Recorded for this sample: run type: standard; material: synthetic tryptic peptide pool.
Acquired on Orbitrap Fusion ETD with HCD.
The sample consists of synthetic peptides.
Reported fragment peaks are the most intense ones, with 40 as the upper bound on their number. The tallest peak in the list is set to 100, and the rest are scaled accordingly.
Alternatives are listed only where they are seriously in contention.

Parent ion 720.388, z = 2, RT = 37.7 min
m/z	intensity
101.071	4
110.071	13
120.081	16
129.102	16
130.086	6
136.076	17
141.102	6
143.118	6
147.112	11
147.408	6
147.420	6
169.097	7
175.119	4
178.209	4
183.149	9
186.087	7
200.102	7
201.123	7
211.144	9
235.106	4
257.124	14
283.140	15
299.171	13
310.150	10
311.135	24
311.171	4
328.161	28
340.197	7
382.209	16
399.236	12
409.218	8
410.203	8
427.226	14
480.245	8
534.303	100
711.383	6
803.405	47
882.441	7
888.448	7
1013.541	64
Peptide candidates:
- QGAAVPLPGDPPHAL (firm)
Modified residues: none
Calculated monoisotopic mass: 1438.7569 Da
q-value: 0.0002
Termini: one end was not made by the enzyme
Order not shown by the fragments: Q1-G2, P6-L7, P8-D10, H13-L15
Explained peaks:
a1	101.071
H immonium	110.071
int. PL-CO	183.149
b2	186.087
int. GAA	200.102
int. PL	211.144
b3	257.124
int. GAAV	299.171
b4-H2O	310.150
b4-NH3	311.135
b4	328.161
y3	340.197
a5	399.236
b5-H2O	409.218
b5-NH3	410.203
b5	427.226
int. PLPGD	480.245
y5	534.303
prec-H2O^2	711.383
y8	803.405
b10-H2O	888.448
y10	1013.541